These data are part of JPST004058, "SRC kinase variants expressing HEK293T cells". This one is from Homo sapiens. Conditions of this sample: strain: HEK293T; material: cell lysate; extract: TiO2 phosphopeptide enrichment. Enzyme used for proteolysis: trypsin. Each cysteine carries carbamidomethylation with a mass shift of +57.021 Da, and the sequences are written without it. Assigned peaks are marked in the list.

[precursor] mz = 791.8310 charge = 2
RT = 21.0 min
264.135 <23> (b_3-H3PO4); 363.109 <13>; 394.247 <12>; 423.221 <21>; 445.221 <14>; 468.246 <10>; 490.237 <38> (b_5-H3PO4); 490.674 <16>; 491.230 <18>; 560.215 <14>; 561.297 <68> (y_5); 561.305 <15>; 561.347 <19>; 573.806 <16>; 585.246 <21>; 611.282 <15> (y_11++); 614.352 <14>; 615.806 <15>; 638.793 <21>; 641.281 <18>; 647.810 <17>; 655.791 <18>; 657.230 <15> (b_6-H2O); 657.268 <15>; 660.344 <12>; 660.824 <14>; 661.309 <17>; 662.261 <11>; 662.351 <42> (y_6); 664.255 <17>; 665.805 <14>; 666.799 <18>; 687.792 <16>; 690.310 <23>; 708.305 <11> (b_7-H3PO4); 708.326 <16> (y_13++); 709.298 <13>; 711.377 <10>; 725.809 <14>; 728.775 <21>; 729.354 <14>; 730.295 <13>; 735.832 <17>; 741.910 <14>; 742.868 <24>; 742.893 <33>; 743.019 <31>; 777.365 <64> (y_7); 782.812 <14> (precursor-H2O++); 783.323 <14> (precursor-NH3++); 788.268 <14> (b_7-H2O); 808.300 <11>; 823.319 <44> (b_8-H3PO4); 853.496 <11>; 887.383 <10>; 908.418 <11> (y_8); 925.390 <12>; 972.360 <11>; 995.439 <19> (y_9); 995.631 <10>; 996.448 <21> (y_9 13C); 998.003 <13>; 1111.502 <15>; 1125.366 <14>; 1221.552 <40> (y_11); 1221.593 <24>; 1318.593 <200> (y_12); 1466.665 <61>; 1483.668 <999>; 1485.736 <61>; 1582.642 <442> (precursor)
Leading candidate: S[Phospho]PPPESMDTPTSTR
Reliability: secure
PTMs: phosphorylation on S1; Mass error: +5.8 ppm; Intensity explained: 37%; Protein: Proliferation marker protein Ki-67 (MKI67, P46013); Protein positions: 2105-2118